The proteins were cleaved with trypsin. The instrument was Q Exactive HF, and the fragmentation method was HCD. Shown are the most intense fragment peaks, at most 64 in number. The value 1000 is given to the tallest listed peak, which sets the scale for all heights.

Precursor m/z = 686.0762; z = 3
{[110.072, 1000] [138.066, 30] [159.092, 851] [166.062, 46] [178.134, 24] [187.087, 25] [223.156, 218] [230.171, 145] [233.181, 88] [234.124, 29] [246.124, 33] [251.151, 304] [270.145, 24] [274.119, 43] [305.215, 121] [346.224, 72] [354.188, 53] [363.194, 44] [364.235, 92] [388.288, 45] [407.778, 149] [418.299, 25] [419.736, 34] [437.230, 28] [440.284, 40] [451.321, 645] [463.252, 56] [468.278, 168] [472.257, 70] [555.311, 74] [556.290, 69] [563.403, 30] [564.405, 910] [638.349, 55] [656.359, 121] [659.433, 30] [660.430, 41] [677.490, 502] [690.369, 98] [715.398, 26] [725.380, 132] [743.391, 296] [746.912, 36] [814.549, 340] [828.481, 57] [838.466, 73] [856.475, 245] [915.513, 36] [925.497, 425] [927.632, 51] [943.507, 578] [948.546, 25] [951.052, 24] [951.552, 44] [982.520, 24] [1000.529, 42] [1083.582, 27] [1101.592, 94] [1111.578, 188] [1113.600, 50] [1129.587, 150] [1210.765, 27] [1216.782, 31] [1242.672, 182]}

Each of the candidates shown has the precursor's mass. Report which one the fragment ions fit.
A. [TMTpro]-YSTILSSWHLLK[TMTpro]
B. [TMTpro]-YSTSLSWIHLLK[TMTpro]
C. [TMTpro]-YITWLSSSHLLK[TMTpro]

[TMTpro]-YSTSLSWIHLLK[TMTpro], labeled B.

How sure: 99%
Interpreted peaks: y1 at 451.321; y2 at 564.405; y3 at 677.490; y4 at 814.549; y4 2+ at 407.778; y5 at 927.632; b1 at 468.278; b2 at 555.311; b3 at 656.359; b4 at 743.391; b5 at 856.475; b6 at 943.507; b7 at 1129.587; b8 at 1242.672; b9 2+ at 690.369; b10 2+ at 746.912; b3-H2O at 638.349; b4-H2O at 725.380; b5-H2O at 838.466; b6-H2O at 925.497; b7-H2O at 1111.578; a1 at 440.284; a4 at 715.398; a5 at 828.481; a6 at 915.513; a7 at 1101.592; internal IH-CO at 223.156; internal SW-CO at 246.124; internal IH at 251.151; internal SW at 274.119; internal IHL at 364.235; internal WIH at 437.230; immonium H at 110.072; immonium W at 159.092; whole tag at 305.215